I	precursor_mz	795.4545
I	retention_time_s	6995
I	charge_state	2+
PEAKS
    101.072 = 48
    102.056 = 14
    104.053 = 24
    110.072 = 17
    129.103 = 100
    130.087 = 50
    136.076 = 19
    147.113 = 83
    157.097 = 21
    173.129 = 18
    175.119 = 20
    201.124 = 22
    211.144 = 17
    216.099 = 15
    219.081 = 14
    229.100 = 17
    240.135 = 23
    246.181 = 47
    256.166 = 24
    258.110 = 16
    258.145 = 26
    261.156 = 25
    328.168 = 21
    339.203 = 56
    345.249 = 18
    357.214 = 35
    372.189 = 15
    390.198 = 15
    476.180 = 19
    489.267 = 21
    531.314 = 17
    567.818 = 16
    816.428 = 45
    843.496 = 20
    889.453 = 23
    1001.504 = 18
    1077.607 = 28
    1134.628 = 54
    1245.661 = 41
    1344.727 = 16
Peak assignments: y1 +K (147.113), y2 +V (246.181), y3 +V (345.249), y5 +GE (531.314), y8 +AQI (843.496), y10 +PH (1077.607), y11 +G (1134.628), y11^2 (567.818), b2 +VG (157.097), b3 +V (256.166), b4 +T (357.214), b13 (1245.661), b14 +V (1344.727), y1-NH3 (130.087), b4-H2O (339.203), a2 (129.103), int VT-CO (173.129), int VT (201.124), int GVT-H2O (240.135), int GVT (258.145), immonium Q (101.072), immonium E (102.056), immonium H (110.072)
Putative IDs: {"VGVTVGPHAQIGEVVK": "99%"}
Elemental formula: C71H120N20O21; Calculated monoisotopic mass: 1588.8937 Da; Error: +0.5 ppm; Share of listed intensity explained: 70%; Cleavages seen: 10 of 15; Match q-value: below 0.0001; Protein match: Lipoprotein, YaeC family (L490_0142, A0ABR4RJD9); Taxon: Bordetella bronchiseptica
Another precursor seems to contribute: MSQELGQPMVVENK [z=2] - b2 (219.081), y2 (261.156), y3 (390.198), b4 (476.180), y4 (489.267), y7 (816.428), y9 (1001.504)

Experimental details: Biological source: Bordetella bronchiseptica. Recorded for this sample: material: cells; medium: Stainer-Scholte medium. Proteolysis: trypsin. Analysis was carried out on Q Exactive.